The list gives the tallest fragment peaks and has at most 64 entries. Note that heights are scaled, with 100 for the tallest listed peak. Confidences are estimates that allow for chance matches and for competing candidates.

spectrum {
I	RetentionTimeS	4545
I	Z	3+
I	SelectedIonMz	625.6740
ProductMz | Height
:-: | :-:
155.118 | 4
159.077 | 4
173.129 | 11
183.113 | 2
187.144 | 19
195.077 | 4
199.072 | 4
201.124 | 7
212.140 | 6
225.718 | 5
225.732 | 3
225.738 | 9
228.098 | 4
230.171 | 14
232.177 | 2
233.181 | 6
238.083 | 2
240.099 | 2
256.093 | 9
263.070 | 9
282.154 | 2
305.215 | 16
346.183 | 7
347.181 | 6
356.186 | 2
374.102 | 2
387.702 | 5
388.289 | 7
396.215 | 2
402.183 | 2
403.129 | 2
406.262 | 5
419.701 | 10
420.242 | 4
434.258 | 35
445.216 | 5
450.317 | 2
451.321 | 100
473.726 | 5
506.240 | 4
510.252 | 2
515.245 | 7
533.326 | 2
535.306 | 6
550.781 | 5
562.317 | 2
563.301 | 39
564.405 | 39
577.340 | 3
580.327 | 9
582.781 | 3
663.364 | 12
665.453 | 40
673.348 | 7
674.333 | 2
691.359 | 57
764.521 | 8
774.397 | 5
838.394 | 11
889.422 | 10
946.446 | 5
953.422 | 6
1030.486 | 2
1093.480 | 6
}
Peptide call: (+304.21)-EEQM(+15.99)DGTVTLK(+304.21) (very high)
Mods: a TMTpro tag on the N-terminus, oxidation on M4 and a TMTpro tag on K11
Monoisotopic mass: 1873.9952 Da
Intensity explained: 69%
Bond coverage: 9 of 10
Protein match: DNA damage-binding protein 1 (Ddb1, Q9ESW0)
Location: 288-298
Order not shown by the fragments: G6-T7
Fragment matches: {"y1": 451.321, "y2": 564.405, "y3": 665.453, "y4": 764.521, "b1": 434.258, "b2": 563.301, "b3": 691.359, "b4": 838.394, "b5": 953.422, "b3-H2O": 673.348, "b3-NH3": 674.333, "b4-CH4SO": 774.397, "b5-CH4SO": 889.422, "b6-CH4SO": 946.446, "b7-H2O": 1093.480, "a1": 406.262, "a2": 535.306, "a3": 663.364, "internal GT": 159.077, "internal TV-CO": 173.129, "internal TV-H2O": 183.113, "internal TV": 201.124, "internal M(+15.99)D": 263.070, "whole tag": 305.215}

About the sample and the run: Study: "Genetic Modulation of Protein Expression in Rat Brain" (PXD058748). The sample is from Rattus norvegicus. Sample details: material: whole brain. Proteins were proteolysed with trypsin. Acquisition: HCD on Orbitrap Fusion.